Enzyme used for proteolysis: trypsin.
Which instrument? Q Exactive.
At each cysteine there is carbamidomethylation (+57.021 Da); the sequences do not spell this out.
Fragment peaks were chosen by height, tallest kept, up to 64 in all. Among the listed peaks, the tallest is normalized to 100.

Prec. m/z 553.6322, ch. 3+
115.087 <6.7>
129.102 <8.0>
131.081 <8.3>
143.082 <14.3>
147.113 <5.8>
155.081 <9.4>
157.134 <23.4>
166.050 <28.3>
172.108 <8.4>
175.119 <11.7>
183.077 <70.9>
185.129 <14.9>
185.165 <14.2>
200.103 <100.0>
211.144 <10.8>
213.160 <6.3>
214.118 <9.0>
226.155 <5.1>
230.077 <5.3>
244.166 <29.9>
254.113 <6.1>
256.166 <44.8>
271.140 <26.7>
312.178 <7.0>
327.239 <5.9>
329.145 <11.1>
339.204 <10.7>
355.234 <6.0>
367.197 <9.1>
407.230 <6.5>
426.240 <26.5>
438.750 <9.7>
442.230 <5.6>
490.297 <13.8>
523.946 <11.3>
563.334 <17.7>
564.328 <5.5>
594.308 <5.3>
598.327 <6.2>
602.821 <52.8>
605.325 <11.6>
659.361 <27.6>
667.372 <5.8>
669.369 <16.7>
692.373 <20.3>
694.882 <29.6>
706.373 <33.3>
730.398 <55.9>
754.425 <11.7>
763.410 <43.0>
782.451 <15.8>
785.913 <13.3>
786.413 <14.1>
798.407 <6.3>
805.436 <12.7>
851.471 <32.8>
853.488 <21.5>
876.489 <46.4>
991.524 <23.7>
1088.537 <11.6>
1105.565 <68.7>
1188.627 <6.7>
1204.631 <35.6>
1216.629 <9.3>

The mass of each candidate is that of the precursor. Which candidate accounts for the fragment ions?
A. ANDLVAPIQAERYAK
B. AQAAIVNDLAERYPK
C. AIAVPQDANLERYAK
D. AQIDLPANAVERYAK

Selected: B, AQAAIVNDLAERYPK. Matches (b and y ions) = 1 for A, 17 for B, 4 for C and 3 for D.

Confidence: 99%
Fragment assignments:
200.103,b(2)+
183.077,b(2)-NH3+
1105.565,y(9)+
730.398,y(13)++
602.821,y(10)++
876.489,y(7)+
256.166,int AAI
763.410,y(6)+
1204.631,y(10)+
244.166,y(2)+
694.882,y(12)++
659.361,y(11)++
271.140,b(3)+
991.524,y(8)+
157.134,int AI-CO
692.373,y(5)+
563.334,y(4)+
185.129,int AI
143.082,int AA
185.165,int IV-CO
786.413,y(14)-NH3++ iso1
785.913,y(14)-NH3++
1088.537,y(9)-NH3+
329.145,int VND
438.750,y(7)++
214.118,int VN
172.108,a(2)+
129.102,y(1)-H2O+
115.087,int AA-CO
407.230,y(3)+
213.160,int IV
254.113,b(3)-NH3+
355.234,int AAIV
147.113,y(1)+
442.230,int IVND
594.308,y(10)-NH3++
230.077,int ND
226.155,y(2)-H2O+